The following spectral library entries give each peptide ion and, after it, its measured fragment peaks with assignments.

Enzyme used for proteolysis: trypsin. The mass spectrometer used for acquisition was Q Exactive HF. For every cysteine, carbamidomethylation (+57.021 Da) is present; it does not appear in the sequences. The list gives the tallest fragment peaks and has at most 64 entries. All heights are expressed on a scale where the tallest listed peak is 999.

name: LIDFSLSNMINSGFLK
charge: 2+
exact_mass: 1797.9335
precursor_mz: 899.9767
peaks:
  173.128: 128  # int(SL-28)
  183.149: 116
  199.180: 999  # a2
  201.123: 346  # int(SL)
  227.175: 262  # b2
  235.107: 196  # int(FS)
  332.123: 223  # int(DFS-18)
  342.201: 588  # b3
  350.134: 122  # int(DFS)
  364.153: 477
  445.207: 132
  464.286: 55  # y4
  551.318: 304  # y5
  665.361: 515  # y6
  778.444: 205  # y7
  825.492: 298
  826.496: 307
  856.502: 287
  909.486: 58  # y8
  1023.528: 60  # y9
  1024.530: 125
  1110.558: 604  # y10
  1224.646: 130
  1310.676: 202  # y12
  1311.680: 384
  1321.802: 375
  1322.805: 579
  1443.795: 235
  1573.773: 327
Confidence: 99%

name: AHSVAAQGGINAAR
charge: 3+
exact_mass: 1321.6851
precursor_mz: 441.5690
peaks:
  136.076: 590
  147.113: 155
  158.093: 167  # y1-17
  175.119: 999  # y1
  177.103: 570
  201.124: 43
  209.104: 395  # b2
  212.757: 98
  212.760: 104
  237.124: 612
  246.156: 154  # y2
  303.178: 122
  317.194: 176  # y3
  360.200: 98
  395.204: 54  # b4
  414.210: 112  # y4-17
  431.237: 989  # y4
  459.268: 51
  466.242: 656  # b5
  489.279: 189
  537.277: 71  # b6
  537.279: 91
  537.281: 72
  544.321: 50  # y5
  544.322: 47
  601.340: 51
  601.342: 82  # y6
  601.344: 92
  601.346: 64
  613.378: 55
  613.380: 49
  618.317: 65
  618.319: 123
  618.321: 180
  618.323: 168
  618.325: 106
  618.327: 50
  654.333: 57
  654.335: 45
  658.360: 117
  658.362: 198  # y7
  658.365: 255
  658.367: 203
  658.369: 122
  658.372: 47
  769.396: 49  # y8-17
  769.399: 45
Confidence: 99%